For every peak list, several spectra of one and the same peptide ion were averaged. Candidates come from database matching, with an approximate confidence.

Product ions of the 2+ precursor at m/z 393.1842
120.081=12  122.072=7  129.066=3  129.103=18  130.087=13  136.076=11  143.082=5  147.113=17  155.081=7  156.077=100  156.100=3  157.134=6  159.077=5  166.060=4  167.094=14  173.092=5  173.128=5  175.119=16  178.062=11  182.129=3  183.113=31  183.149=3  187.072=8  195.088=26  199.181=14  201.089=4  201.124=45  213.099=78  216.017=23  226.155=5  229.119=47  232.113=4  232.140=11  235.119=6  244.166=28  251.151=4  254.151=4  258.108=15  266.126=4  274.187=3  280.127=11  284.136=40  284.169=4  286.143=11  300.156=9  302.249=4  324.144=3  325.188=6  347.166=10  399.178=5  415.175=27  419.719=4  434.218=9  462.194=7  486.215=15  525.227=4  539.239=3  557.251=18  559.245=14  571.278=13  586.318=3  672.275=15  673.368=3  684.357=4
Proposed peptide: LDAAMAGH
P(correct): 99%
Modified residues: none
Formula: C32H52N10O11S
Theoretical neutral mass: 784.3538 Da
Matched peaks:
129.07,AG internal
143.08,AA internal
156.08,y(1)
159.08,DA-CO internal
187.07,DA internal
195.09,y(2)-H2O
201.12,a(2)
213.10,y(2)
229.12,b(2)
258.11,DAA internal
266.13,y(3)-H2O
284.14,y(3)
300.16,b(3)
415.18,y(4)
486.22,y(5)
557.25,y(6)
672.28,y(7)

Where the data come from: This sample is of Escherichia coli origin. The method of fragmentation was HCD.